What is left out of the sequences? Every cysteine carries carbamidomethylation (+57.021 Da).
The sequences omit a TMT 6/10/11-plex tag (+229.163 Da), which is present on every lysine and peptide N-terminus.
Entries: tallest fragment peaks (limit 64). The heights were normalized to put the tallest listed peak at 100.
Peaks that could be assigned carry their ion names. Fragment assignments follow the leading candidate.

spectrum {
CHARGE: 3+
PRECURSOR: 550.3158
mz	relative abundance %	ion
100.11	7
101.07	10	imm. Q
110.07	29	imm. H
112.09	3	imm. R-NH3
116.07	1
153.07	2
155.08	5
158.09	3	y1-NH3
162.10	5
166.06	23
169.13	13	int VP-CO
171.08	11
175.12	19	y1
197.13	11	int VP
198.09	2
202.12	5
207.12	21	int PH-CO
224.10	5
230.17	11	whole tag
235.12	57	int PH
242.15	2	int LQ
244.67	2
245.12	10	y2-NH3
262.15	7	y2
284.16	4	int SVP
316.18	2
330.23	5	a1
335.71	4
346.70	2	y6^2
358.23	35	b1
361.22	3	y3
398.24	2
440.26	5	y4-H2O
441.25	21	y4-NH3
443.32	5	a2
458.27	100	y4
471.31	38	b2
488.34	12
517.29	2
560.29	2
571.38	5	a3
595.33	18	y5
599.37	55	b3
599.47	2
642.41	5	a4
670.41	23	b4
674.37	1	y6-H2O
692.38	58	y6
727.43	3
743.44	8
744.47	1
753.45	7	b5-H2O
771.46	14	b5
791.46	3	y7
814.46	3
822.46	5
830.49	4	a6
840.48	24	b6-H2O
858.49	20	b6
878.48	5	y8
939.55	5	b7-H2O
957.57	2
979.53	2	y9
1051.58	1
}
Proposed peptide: QLQATSVPHPVSR, 99%
Modified residues: only the fixed ones; Chemical formula: C69[13C]4H122N21[15N]O21; Precursor mass error: -0.2 ppm; Share of listed intensity explained: 85%; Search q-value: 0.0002; Residues whose order the peaks leave open: none

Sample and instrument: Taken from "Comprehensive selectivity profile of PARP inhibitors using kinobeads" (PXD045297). Sample from Homo sapiens. Sample details: material: lysate mix of HEK293, K-562, HepG2 cells and placenta; method: kinobeads pull-down, TMT labelled. Digestion: trypsin.